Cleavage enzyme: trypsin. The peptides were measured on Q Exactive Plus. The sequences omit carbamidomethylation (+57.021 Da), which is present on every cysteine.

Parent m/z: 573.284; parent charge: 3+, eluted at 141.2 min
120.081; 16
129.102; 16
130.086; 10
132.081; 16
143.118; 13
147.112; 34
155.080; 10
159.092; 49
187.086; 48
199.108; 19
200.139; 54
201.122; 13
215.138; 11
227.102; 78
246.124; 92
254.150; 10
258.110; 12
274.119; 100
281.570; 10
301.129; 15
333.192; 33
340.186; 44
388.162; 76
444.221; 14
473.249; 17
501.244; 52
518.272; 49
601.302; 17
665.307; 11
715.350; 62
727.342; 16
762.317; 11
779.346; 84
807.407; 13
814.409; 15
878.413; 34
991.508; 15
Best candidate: SWNIPELVNM(+15.99)GQWK, confident, 99%
Modifications: oxidation on M10 | Molecular formula: C78H116N20O22S | Monoisotopic mass: 1716.8294 Da | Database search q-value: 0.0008 | Specificity: one end was not made by the enzyme | Residues whose order the peaks leave open: S1-W2, P5-E6, G11-Q12
Interpreted peaks:
  147.112 y1
  333.192 y2
  518.272 y4
  665.307 y5
  779.346 y6
  878.413 y7
  991.508 y8
  274.119 b2
  388.162 b3
  501.244 b4
  727.342 b6
  129.102 y1-H2O
  130.086 y1-NH3
  444.221 y3-NH3
  715.350 y6-CH4SO
  762.317 y6-NH3
  246.124 a2
  473.249 a4
  199.108 internal PE-CO
  227.102 internal PE
  301.129 internal WN
  340.186 internal IPE
  159.092 imm(W)